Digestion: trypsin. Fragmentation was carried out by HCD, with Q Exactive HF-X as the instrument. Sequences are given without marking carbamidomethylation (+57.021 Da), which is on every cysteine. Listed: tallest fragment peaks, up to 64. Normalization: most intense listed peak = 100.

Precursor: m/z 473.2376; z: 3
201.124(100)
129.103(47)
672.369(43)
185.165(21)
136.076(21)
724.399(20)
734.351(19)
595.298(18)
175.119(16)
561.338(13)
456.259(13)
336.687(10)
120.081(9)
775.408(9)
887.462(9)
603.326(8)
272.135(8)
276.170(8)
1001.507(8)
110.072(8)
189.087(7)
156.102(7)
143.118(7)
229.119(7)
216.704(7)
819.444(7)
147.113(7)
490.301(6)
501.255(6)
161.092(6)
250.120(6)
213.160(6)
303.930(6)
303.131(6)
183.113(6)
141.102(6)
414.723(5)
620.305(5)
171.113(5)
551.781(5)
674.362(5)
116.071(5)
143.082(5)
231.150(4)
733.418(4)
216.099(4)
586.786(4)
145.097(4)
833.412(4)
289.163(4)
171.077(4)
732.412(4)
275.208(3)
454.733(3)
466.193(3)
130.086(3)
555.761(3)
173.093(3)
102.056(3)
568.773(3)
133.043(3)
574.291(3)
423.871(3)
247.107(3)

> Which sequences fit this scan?
* DISTNYYASQKK (99%)

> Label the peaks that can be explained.
y1-H2O+ 129.103, y1-NH3+ 130.086, Imm-Y 136.076, y1+ 147.113, a2+ 201.124, b2+ 229.119, y2+ 275.208, internal STN 303.131, internal STNY 466.193, y4+ 490.301, y8++ 501.255, y9++ 551.781, y5+ 561.338, y10-NH3++ 586.786, y10++ 595.298, y6+ 724.399, y7+ 887.462, y8+ 1001.507

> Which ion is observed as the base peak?
Identity of m/z 201.124: a2+ - the first 2 residues (DI), charge 1+, minus CO.

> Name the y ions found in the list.
y1, y2, y4, y5, y6, y7, y8, y9 and y10.